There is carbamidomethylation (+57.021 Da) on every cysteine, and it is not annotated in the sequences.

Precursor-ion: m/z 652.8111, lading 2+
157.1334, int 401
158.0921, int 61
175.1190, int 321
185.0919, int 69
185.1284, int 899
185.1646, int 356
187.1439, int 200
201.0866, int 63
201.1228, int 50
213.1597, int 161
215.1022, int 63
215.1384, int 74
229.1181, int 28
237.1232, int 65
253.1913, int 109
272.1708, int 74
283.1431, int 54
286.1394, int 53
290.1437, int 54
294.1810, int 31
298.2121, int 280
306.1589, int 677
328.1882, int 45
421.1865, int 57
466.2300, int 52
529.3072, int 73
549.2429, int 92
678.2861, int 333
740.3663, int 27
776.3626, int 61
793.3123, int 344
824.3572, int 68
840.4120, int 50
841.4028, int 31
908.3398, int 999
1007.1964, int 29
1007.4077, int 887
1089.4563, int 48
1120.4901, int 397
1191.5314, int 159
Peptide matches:
* IAIVDDEQDMR, 99%
Modified residues: none
Precursor error: -0.1 ppm
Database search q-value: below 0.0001
Protein: C4-dicarboxylate transport transcriptional regulatory protein DctD (dctD-1, Q5LS76)
Precursor neutral mass: 1303.608 Da
Fragment assignments:
157.1334, int 401 <a2>
158.0921, int 61 <y1-NH3>
175.1190, int 321 <y1>
185.0919, int 69 <unknown>
185.1284, int 899 <b2>
185.1646, int 356 <int. IV-CO>
187.1439, int 200 <unknown>
201.0866, int 63 <unknown>
201.1228, int 50 <unknown>
213.1597, int 161 <int. IV>
215.1022, int 63 <int. VD>
215.1384, int 74 <unknown>
229.1181, int 28 <unknown>
237.1232, int 65 <unknown>
253.1913, int 109 <unknown>
272.1708, int 74 <unknown>
283.1431, int 54 <unknown>
286.1394, int 53 <unknown>
290.1437, int 54 <unknown>
294.1810, int 31 <unknown>
298.2121, int 280 <b3>
306.1589, int 677 <y2>
328.1882, int 45 <int. IVD>
421.1865, int 57 <y3>
466.2300, int 52 <unknown>
529.3072, int 73 <unknown>
549.2429, int 92 <y4>
678.2861, int 333 <y5>
740.3663, int 27 <unknown>
776.3626, int 61 <unknown>
793.3123, int 344 <y6>
824.3572, int 68 <unknown>
840.4120, int 50 <unknown>
841.4028, int 31 <unknown>
908.3398, int 999 <y7>
1007.1964, int 29 <unknown>
1007.4077, int 887 <y8>
1089.4563, int 48 <unknown>
1120.4901, int 397 <y9>
1191.5314, int 159 <y10>

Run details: Species in the dataset: Alteromonas macleodii and Ruegeria pomeroyi DSS-3. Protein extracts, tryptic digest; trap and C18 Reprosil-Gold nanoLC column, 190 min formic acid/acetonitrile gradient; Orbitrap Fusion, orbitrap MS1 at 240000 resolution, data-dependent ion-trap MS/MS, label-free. Conditions of this sample: strain: DSS-3; material: cells; medium: acetate. Enzyme used for proteolysis: trypsin. The peptides were measured on Orbitrap Fusion.